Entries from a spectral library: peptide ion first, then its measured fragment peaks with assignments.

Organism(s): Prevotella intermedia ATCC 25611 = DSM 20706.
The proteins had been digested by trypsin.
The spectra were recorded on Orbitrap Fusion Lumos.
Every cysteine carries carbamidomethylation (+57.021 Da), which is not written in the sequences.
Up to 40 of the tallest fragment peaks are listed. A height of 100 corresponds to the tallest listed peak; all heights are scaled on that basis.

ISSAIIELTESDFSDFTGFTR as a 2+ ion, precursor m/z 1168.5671
155.117: 38
175.118: 34 y1
228.098: 20 int SSA-H2O
246.108: 26 int SSA
270.144: 26 b3-H2O
331.197: 29 a4
341.181: 62 b4-H2O
359.192: 100 b4
383.228: 35
426.271: 20
444.281: 26 a5
445.251: 20
454.266: 56 b5-H2O
472.276: 50 b5
480.256: 20 y4
539.355: 35
567.349: 40 b6-H2O
583.308: 21
601.319: 35
728.372: 88 y6
808.430: 36
810.436: 19
921.515: 25
930.430: 30 y8
992.551: 39
1077.498: 76 y9
1105.635: 44
1192.524: 28 y10
1218.718: 23
1279.557: 77 y11
1362.771: 76
1408.597: 54 y12
1509.646: 97 y13
1525.834: 65
1622.728: 53 y14
1654.876: 29
1751.775: 58 y15
1768.920: 66
1864.855: 43 y16
1883.005: 19
ID confidence: 99%

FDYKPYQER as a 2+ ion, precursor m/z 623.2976
86.096: 3
120.080: 6 immonium F
129.102: 39
130.086: 1
136.075: 17 immonium Y
147.112: 3
175.118: 5 y1
183.112: 1
211.107: 1
216.098: 1
217.097: 2
225.098: 2
228.134: 3
235.107: 4 a2
247.144: 2
251.102: 1
263.102: 12 b2
275.139: 2
292.165: 11 int YK
346.671: 3 y5^2
347.228: 2
389.181: 2 int PYQ
410.719: 6 y6^2
426.165: 2 b3
432.219: 2 y3
492.250: 5 y7^2
549.764: 3 y8^2
595.282: 3 y4
617.360: 2
675.309: 4 y5-NH3
692.335: 100 y5
731.402: 2
802.436: 2
820.429: 8 y6
858.443: 2
917.466: 2
983.491: 6 y7
1018.513: 3
1020.511: 1
1098.521: 2 y8
ID confidence: 99%

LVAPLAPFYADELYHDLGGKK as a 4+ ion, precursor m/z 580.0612
120.080: 31 immonium F
129.102: 30 y1-H2O
136.075: 86 immonium Y
141.102: 15 int AP-CO
147.113: 19 y1
169.097: 26 int AP
183.149: 36 int PL-CO
185.165: 73 a2
207.113: 16
211.144: 46 int PL
213.160: 51 b2
217.133: 67 int PF-CO
245.128: 46 int PF
282.181: 85 int APL
283.144: 15
284.197: 17 b3
353.218: 32 int APLA
381.249: 20 b4
389.250: 19 y4
395.265: 20
408.191: 16 int PFY
452.287: 15
459.246: 16 y8^2
494.333: 38 b5
502.335: 35 y5
565.370: 58 b6
584.958: 40 y15^3
617.361: 34 y6
637.822: 43 y11^2
673.341: 69 y12^2
754.420: 57 y7
754.872: 100 y13^2
828.406: 53 y14^2
876.932: 73 y15^2
912.451: 21 y16^2
917.482: 58 y8
1030.565: 24 y9
1159.608: 15 y10
1274.634: 25 y11
1345.671: 24 y12
ID confidence: 99%

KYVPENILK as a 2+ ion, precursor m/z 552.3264
84.081: 54 immonium K-NH3
86.097: 24 immonium L/I
101.108: 9 a1
110.072: 6
128.083: 4
129.097: 5
129.103: 93 y1-H2O
130.087: 10 y1-NH3
136.076: 13 immonium Y
147.114: 20 y1
183.150: 16
227.105: 3 int PE
235.146: 4
247.146: 12
260.199: 10 y2
274.157: 7 b2-H2O
275.141: 13 b2-NH3
292.168: 8 b2
341.148: 22 int PEN
357.216: 4 y6^2
363.242: 8 a3
373.227: 19 b3-H2O
374.210: 4 b3-NH3
391.237: 22 b3
426.239: 13
454.234: 28 int PENI
487.328: 9 y4
525.307: 4
539.324: 5
543.818: 7 p-NH3^2
567.318: 12 int PENIL
616.372: 4 y5
713.425: 100 y6
714.352: 5 b6-NH3
731.379: 13 b6
783.452: 4
812.495: 42 y7
844.463: 12 b7
957.547: 4 b8
975.559: 28 y8
ID confidence: 99%

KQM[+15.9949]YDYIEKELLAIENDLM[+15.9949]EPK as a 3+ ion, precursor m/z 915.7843
110.071: 15
120.080: 32 b2-H2O^2
129.102: 100 y1-H2O
130.086: 13 y1-NH3
136.075: 39 immonium Y
147.113: 25 y1
175.119: 29
201.123: 14
215.139: 17 int IE-CO
240.134: 33 b2-NH3
243.134: 24 int IE
244.166: 50 y2
258.145: 19 int EK
355.198: 21 y3-H2O
369.225: 47
520.243: 13 y4
626.328: 12
633.328: 19 y5
663.806: 16 b10-H2O^2
672.812: 23 b10^2
682.284: 18 b5
729.353: 21 b11^2
739.410: 13
771.904: 12
798.398: 15 y7-CH4SO
821.413: 16 b13^2
845.350: 21 b6
862.398: 22 y7
894.435: 17 b7-CH4SO
927.444: 15 y8-CH4SO
958.433: 33 b7
991.444: 30 y8
1024.469: 13
1040.521: 24 y9-CH4SO
1087.480: 35 b8
1104.516: 54 y9
1111.562: 41 y10-CH4SO
1175.562: 47 y10
1224.651: 21 y11-CH4SO
1288.641: 21 y11
ID confidence: 99%